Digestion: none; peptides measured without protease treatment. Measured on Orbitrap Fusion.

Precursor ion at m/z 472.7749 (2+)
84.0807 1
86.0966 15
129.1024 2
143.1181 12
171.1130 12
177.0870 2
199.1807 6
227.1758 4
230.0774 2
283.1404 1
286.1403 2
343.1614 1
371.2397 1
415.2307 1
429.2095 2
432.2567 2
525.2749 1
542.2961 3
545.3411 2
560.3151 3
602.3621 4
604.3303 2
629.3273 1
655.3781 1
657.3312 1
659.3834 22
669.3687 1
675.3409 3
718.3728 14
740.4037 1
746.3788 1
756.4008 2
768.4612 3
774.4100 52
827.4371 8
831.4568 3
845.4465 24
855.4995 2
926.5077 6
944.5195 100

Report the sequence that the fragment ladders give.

Neutral mass 943.535 Da (precursor m/z 472.7749, 2+).

y series, reading in from the C-terminus, initial value water plus a proton (19.018):
y2 177.0870: +158.0692 = a gap, perhaps A + S, or G + T
y ion 604.3303: +427.2433 = a gap, left open
y ion 718.3728: +114.0425 = N
y ion 831.4568: +113.0840 = L/I
From the final y ion to the full peptide (MH+): 113.09 = L/I

From the N-terminus, the b series, with one proton (1.007) as its origin:
b2 227.1758: +226.1685 = tentatively L/I + L/I
b ion 655.3781: +428.2023 = a gap, left open
b ion 768.4612: +113.0831 = L/I
b ion 855.4995: +87.0383 = S
From the last b ion to the whole peptide (MH+ - H2O): 71.03 = A

Joining the ladders at b 655.3781 and y 604.3303: 314.16 = a gap, perhaps K + W

So far the sequence reads LLN[gap 314.16]LSA, with masses in place of the unread parts. Read L as L or I.

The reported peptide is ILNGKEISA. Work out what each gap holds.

- GKE: calculated 314.159, observed 314.16
Its calculated mass is 943.534 Da, and the precursor gives 943.535.

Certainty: secure, 99%
Fragment matches: y2 (177.0870) | y6 (604.3303) | y7 (718.3728) | y8 (831.4568) | b2 (227.1758) | b6 (655.3781) | b7 (768.4612) | b8 (855.4995) | a2 (199.1807) | imm K-NH3 (84.0807) | imm L/I (86.0966)